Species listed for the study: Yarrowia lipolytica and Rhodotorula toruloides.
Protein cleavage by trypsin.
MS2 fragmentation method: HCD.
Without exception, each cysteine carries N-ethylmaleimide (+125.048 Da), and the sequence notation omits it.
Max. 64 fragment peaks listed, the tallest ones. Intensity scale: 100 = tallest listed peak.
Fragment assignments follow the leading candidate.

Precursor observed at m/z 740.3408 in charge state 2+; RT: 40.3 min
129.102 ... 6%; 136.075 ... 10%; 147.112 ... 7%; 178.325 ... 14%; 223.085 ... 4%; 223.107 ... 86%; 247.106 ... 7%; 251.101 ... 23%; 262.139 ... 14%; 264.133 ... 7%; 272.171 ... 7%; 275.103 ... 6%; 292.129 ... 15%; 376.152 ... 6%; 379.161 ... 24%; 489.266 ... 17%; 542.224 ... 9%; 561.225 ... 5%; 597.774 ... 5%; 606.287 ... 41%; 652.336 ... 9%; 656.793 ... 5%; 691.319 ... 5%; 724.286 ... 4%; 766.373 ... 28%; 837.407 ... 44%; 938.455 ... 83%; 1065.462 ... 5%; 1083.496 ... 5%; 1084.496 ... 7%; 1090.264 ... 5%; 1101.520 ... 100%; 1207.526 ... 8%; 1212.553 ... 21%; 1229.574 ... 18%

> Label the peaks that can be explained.
147.11 y1 +K, 262.14 y2 +D, 489.27 y4 +NL, 652.34 y5 +Y, 766.37 y6 +N, 837.41 y7 +A, 938.46 y8 +T, 1101.52 y9 +Y, 1229.57 y10 +Q, 251.10 b2 +SY, 379.16 b3 +Q, 542.22 b4 +Y, 129.10 y1-H2O, 1083.50 y9-H2O, 1084.50 y9-NH3, 1212.55 y10-NH3, 606.29 y10-H2O^2, 223.11 a2, 264.13 internal YQ-CO, 292.13 internal YQ, 136.08 imm Y

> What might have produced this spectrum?
SYQYTANYNLDK [near certain]

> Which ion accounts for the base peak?
m/z 1101.520 = y9; the last 9 residues (YTANYNLDK), charge 1+.

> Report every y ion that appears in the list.
y1, y2, y4, y5, y6, y7, y8, y9 and y10.